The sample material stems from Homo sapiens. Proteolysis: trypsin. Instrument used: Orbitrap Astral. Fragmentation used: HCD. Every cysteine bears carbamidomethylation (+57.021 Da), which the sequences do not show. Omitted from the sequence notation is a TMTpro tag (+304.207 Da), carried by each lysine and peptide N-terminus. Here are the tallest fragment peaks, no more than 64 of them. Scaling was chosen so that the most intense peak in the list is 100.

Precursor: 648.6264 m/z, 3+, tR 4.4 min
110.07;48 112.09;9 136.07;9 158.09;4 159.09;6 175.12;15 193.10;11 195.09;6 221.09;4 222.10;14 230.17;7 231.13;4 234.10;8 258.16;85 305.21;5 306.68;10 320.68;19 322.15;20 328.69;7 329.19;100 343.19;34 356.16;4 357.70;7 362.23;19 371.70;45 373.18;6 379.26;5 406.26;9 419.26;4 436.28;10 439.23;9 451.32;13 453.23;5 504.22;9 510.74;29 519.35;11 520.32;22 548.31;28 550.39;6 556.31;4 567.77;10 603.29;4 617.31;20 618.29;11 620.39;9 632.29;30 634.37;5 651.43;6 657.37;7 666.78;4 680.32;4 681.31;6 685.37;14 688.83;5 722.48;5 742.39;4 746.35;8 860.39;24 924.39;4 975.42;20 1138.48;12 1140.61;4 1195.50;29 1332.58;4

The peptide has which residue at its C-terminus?
Arginine, written R.

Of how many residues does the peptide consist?
Residue count: 13.

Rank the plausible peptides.
GWHGYDNELMDM[Oxidation]R (confidence 98%)

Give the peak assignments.
110.07 (imm H), 112.09 (imm R-NH3), 136.07 (imm Y), 158.09 (y1-NH3), 159.09 (imm W), 175.12 (y1), 193.10 (GY-CO internal), 195.09 (HG internal), 221.09 (GY internal), 258.16 (y2-CH4SO), 305.21 (cleaved tag), 322.15 (y2), 343.19 (b3^2), 362.23 (b1), 371.70 (b4^2), 373.18 (y3-CH4SO), 453.23 (b5^2), 504.22 (y4-CH4SO), 510.74 (b6^2), 520.32 (a2), 548.31 (b2), 567.77 (b7^2), 617.31 (y5-CH4SO), 632.29 (b8^2), 657.37 (a3), 680.32 (b9-NH3^2), 681.31 (y5), 685.37 (b3), 688.83 (b9^2), 742.39 (b4), 746.35 (y6-CH4SO), 860.39 (y7-CH4SO), 924.39 (y7), 975.42 (y8-CH4SO), 1138.48 (y9-CH4SO), 1195.50 (y10-CH4SO)

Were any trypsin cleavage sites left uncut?
It has none.

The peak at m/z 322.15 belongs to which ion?
The ion y2 accounts for m/z 322.15: the last 2 residues (MR), charge 1+.

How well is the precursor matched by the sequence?
Expected m/z 648.6282; deviation -2.7 ppm.